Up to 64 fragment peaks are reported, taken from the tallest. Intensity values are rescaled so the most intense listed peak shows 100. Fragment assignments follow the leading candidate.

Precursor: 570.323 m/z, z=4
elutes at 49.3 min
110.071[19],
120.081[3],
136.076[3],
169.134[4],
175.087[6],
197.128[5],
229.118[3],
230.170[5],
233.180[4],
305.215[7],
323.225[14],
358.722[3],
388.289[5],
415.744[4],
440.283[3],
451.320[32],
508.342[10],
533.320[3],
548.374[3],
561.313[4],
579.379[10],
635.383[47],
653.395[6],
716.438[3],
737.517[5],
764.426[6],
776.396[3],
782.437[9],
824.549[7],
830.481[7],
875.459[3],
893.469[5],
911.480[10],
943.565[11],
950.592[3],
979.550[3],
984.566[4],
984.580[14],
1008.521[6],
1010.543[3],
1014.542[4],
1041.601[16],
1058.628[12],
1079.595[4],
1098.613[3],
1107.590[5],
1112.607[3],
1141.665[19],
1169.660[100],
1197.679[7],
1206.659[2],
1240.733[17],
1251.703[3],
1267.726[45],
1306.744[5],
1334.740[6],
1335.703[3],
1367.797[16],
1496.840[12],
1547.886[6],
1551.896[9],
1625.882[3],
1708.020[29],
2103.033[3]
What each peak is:
- y1 +K(tmtpro), 451.32
- y2 +W(ox), 653.40
- y3 +E, 782.44
- y4 +E, 911.48
- y5 +V, 1010.54
- b1 +(tmtpro)-K(tmtpro), 737.52
- b2 +S, 824.55
- b3 +C(cam), 984.58
- b4 +G, 1041.60
- b5 +Q, 1169.66
- b7 +VV, 1367.80
- b8 +E, 1496.84
- b9 +E, 1625.88
- y2-H2O, 635.38
- y3-H2O, 764.43
- y4-H2O, 893.47
- b6-NH3, 1251.70
- a5, 1141.67
- cleaved tag, 305.22
Call: (tmtpro)-K(tmtpro)SC(cam)GQVVEEW(ox)K(tmtpro)
Assignment confidence: 0.90
Formula: C82[13C]21H167N19[15N]6O29S
Calculated monoisotopic mass: 2277.2609 Da
Cleavages seen: 10 of 10
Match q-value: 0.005
Source protein: Sodium/potassium-transporting ATPase subunit beta-2 (Atp1b2, P13638)
Residues: 8-18
Species: Rattus norvegicus
Order not shown by the fragments: none

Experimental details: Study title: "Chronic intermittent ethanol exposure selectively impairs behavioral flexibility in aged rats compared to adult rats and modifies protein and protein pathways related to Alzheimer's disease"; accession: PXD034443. Sample: Rattus norvegicus. Sample conditions: material: hippocampus; time: young adult (8 weeks old at start); tmt mix: ethanol gavage and water gavage rats; fraction: 6. The peptides result from digestion with trypsin. The experiment used Q Exactive HF as its mass spectrometer.